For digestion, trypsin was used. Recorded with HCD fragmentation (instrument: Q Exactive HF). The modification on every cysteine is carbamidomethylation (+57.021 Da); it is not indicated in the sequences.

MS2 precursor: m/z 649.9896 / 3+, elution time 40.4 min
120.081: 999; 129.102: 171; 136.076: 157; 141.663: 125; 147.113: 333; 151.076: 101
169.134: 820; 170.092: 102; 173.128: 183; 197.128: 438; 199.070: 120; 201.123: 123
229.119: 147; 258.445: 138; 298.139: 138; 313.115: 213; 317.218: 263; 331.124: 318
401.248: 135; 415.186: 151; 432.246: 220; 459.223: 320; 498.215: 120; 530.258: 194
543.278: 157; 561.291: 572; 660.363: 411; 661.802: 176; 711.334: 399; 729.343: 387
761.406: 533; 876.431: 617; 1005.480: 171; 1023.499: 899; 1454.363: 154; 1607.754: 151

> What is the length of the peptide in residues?
Length: 19 residues.

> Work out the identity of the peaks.
120.081,imm(F)
129.102,y1-H2O
147.113,y1
169.134,VP-CO internal
173.128,TV-CO internal
197.128,VP internal
201.123,TV internal
229.119,DI internal
313.115,b4-H2O
317.218,y3
331.124,b4
432.246,y4
459.223,PVFD internal
543.278,y5-H2O
561.291,y5
660.363,y6
711.334,b8-H2O
729.343,b8
761.406,y7
876.431,y8
1005.480,y9-H2O
1023.499,y9

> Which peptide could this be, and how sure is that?
GGTDIEGVPVFDTVEDAVK
Estimated probability: 99%

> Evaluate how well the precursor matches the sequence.
By calculation the m/z is 649.9897, which means an error of -0.2 ppm.

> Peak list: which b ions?
b4 and b8.